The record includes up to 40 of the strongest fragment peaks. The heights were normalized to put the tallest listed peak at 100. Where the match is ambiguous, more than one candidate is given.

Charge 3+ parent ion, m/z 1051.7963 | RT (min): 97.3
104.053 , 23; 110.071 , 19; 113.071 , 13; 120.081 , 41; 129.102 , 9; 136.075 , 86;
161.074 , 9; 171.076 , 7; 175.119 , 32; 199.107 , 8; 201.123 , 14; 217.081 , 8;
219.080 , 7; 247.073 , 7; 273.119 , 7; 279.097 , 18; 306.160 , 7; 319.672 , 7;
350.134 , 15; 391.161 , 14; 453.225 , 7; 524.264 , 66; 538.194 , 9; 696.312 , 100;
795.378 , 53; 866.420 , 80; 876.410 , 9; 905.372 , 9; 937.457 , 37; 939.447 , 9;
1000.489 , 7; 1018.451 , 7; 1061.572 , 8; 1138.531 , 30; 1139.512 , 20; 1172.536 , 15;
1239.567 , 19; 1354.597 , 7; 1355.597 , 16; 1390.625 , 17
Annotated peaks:
175.119  y1
306.160  y2
453.225  y3
524.264  y4
696.312  y6
795.378  y7
866.420  y8
937.457  y9
1138.531  y11
1239.567  y12
1354.597  y13
538.194  b5
1000.489  b9
1172.536  b11
1390.625  b13
161.074  a2
217.081  internal-DT
219.080  internal-DM-28
247.073  internal-DM
273.119  internal-SNA
279.097  internal-YD
350.134  internal-YDA
391.161  internal-GDFA
104.053  imm M
110.071  imm H
120.081  imm F
136.075  imm Y
Ranking:
1. GMYDAIIHVGDFAYDMDTSNAAVGDAFMR (prob. 99%)
PTMs: none
Theoretical neutral mass: 3152.3678 Da
Mass error: -0.2 ppm
Matched intensity: 84%
Cleavages seen: 15 of 28
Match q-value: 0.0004
Source protein: Purple acid phosphatase (Dmel\CG1637, Q9VZ58)
Location: 167-195
Protein's organism: Drosophila melanogaster
Observed mass: 3152.367 Da
Order not shown by the fragments: G1-A5, I6-V9, G10-D11, F12-A13, Y14-M16, S19-N20, G24-D25

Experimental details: The sample is from Drosophila melanogaster. Protease for the digest: trypsin. Instrument and fragmentation method: Q Exactive, HCD.